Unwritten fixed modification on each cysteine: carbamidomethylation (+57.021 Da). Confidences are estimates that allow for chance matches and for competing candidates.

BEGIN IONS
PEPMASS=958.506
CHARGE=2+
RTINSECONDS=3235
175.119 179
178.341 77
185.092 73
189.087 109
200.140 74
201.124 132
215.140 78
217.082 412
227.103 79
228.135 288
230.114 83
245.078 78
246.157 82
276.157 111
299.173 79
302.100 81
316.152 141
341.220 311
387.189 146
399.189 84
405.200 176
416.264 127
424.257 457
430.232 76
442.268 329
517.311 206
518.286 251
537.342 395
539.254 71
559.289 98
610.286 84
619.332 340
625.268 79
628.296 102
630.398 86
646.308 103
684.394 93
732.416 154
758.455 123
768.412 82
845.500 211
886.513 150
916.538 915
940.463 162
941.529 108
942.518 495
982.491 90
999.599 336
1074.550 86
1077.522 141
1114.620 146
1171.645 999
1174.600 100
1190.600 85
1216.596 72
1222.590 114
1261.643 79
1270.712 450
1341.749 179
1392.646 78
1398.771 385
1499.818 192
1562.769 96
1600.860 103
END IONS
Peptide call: SEVTTGAVGDLQQITGLAR
P(correct): 0.99
Mods: none
Elemental formula: C80H138N24O30
Monoisotopic mass: 1915.0011 Da
Share of listed intensity explained: 43%
Backbone bonds with an ion: 16 of 18
Observed mass: 1914.997 Da
Peak labels: y1 (175.119) | y2 (246.157) | y4 (416.264) | y5 (517.311) | y6 (630.398) | y7 (758.455) | y8 (886.513) | y9 (999.599) | y10 (1114.620) | y11 (1171.645) | y12 (1270.712) | y13 (1341.749) | y14 (1398.771) | y15 (1499.818) | y16 (1600.860) | b2 (217.082) | b3 (316.152) | b7 (646.308) | b4-H2O (399.189) | b7-H2O (628.296) | a2 (189.087) | internal-GAV (228.135) | internal-TGA (230.114)

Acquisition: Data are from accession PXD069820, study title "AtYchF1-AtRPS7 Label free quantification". Organism(s): Arabidopsis thaliana. Protein digestion was performed with trypsin. The instrument in this experiment was Orbitrap Fusion Lumos; ions were fragmented by HCD.